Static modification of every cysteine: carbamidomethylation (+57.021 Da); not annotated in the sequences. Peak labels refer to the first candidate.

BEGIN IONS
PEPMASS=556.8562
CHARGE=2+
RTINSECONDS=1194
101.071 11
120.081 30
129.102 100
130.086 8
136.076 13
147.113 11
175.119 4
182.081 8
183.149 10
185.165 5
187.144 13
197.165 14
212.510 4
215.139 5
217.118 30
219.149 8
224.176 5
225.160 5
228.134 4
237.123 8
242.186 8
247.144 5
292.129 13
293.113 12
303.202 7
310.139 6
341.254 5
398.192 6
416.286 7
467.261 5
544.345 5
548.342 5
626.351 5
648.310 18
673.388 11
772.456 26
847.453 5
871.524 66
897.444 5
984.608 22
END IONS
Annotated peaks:
147.113: y1
303.202: y3
416.286: y4
544.345: y5
673.388: y6
772.456: y7
871.524: y8
984.608: y9
242.186: b2
341.254: b3
129.102: y1-H2O
130.086: y1-NH3
224.176: b2-H2O
225.160: b2-NH3
548.342: precursor-NH3²⁺
101.071: imm. Q
Top candidate: KIVVEQLGVK
Assignment confidence: 99%
Also possible: -
Modified residues: none | Chemical formula: C51H93N13O14 | Calculated mass: 1111.6965 Da | Precursor mass error: +1.2 ppm | Organism: Legionella pneumophila | Order taken from the database: G8-V9

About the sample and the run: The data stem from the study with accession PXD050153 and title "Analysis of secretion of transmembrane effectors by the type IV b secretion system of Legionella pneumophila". The sample analysed here came from Legionella pneumophila. Sucrose gradient membrane fractionation into 12 fractions, optional 8 M urea extraction, SDS-PAGE, in-gel trypsin/chymotrypsin digestion; Easy-nLC 1200 reversed phase 57 or 87 min gradient, Q Exactive HF data-dependent HCD. The proteins were cleaved with trypsin. Note that fragmentation was by HCD.